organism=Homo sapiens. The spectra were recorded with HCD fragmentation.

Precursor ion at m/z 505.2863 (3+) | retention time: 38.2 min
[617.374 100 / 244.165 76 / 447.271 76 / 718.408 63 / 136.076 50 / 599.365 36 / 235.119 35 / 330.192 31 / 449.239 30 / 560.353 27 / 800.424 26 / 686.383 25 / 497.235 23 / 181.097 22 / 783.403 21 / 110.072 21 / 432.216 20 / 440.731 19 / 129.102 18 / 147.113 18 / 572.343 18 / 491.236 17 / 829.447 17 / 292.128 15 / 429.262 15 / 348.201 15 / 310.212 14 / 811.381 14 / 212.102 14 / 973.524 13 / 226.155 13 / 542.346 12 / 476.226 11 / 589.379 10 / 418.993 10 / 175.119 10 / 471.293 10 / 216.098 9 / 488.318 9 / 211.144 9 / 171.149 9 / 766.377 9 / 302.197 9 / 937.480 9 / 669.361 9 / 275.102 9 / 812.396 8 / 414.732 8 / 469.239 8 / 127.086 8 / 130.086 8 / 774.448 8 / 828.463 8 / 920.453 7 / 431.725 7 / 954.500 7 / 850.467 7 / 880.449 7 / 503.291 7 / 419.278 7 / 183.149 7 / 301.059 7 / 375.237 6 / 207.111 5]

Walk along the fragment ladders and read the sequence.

The precursor is at m/z 505.2863, its charge is 3+, and its neutral mass is 1512.837 Da.

In the y series, reading runs from the C-terminus and begins at water plus a proton (19.018):
y1 147.113: +128.095 = K
y2 244.165: +97.052 = P
y4 471.293: +227.128 = a gap, perhaps A + R, or L/I + N, or Q + V
y5 572.343: +101.050 = T
y6 686.383: +114.040 = N
y7 800.424: +114.041 = N
y9 954.500: +154.076 = a gap, perhaps G + P
Intact peptide (MH+) less the final y ion: 559.34 = an unassigned stretch

b series | from N-terminus | start H+ (1.007):
b2 235.119: +234.112 = a gap, perhaps A + Y, or F + S, or H + P
b3 348.201: +113.082 = L/I
b4 447.271: +99.070 = V
b5 560.353: +113.082 = L/I
b6 617.374: +57.021 = G
b8 828.463: +211.089 = a gap, perhaps N + P

b 617.374 plus y 800.424 differs from the neutral mass plus two protons by 97.05 = P

Putting the steps together: {234.112}LVLGPNNT{227.128}PK. This is not a full sequence. Mass does not tell L from I, so L stands for either.

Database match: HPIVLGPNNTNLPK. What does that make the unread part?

- HP: calculated 234.112, observed 234.112
- NL: calculated 227.127, observed 227.128
Its calculated mass is 1512.841 Da, and the precursor gives 1512.837.

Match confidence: 99%
Fragment assignments:
| m/z | ion |
|---|---|
| 617.374 | b6 |
| 244.165 | y2 |
| 447.271 | b4 |
| 599.365 | b6-H2O |
| 235.119 | b2 |
| 330.192 | b3-H2O |
| 449.239 | y8^2 |
| 560.353 | b5 |
| 800.424 | y7 |
| 686.383 | y6 |
| 783.403 | y7-NH3 |
| 110.072 | Imm-H |
| 440.731 | y8-NH3^2 |
| 129.102 | y1-H2O |
| 147.113 | y1 |
| 572.343 | y5 |
| 429.262 | b4-H2O |
| 348.201 | b3 |
| 310.212 | int. PIV |
| 212.102 | int. PN |
| 226.155 | y2-H2O |
| 542.346 | b5-H2O |
| 589.379 | a6 |
| 471.293 | y4 |
| 216.098 | int. NT |
| 211.144 | int. PI |
| 937.480 | y9-NH3 |
| 669.361 | y6-NH3 |
| 414.732 | b8^2 |
| 469.239 | y9-NH3^2 |
| 130.086 | y1-NH3 |
| 828.463 | b8 |
| 954.500 | y9 |
| 880.449 | y8-NH3 |
| 419.278 | a4 |
| 183.149 | int. PI-CO |